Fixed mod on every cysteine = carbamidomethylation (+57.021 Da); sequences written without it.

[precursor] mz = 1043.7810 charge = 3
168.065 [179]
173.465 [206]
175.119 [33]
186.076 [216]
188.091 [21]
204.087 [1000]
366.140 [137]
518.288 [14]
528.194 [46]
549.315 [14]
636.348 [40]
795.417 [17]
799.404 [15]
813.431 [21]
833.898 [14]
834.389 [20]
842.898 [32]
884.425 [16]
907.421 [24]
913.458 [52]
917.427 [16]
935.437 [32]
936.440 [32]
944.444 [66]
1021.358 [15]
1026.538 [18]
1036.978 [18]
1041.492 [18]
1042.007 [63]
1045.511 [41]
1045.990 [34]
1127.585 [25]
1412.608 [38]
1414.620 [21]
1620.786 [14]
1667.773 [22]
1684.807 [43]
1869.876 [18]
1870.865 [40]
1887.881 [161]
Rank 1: QADNETINYSNFLR plus an N-glycan near 1445 Da; its composition is open
Certainty: 90%
Runners-up: none in contention
Observed mass: 3128.321 Da
Interpreted peaks:
168.065 → ox HexNAc-2H2O
175.119 → y1+
186.076 → ox HexNAc-H2O
204.087 → ox HexNAc
366.140 → ox HexHexNAc
528.194 → ox Hex2HexNAc
549.315 → y4+
636.348 → y5+
799.404 → y6+
842.898 → Y0++
913.458 → y7+
944.444 → Y1++
1026.538 → y8+
1045.990 → Y2++
1127.585 → y9+
1684.807 → Y0+
1887.881 → Y1+

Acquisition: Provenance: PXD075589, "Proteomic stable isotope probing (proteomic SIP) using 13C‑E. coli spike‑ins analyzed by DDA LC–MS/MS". Sample details: organism: mouse gut microbiome with Escherichia coli spike-in; material: feces peptides spiked with E. coli peptides; treatment: 13C-labeled E. coli peptide spike-in; dose: 2 atom% 13C. Enzyme used for proteolysis: trypsin. Spectra were recorded on Orbitrap Fusion using HCD fragmentation.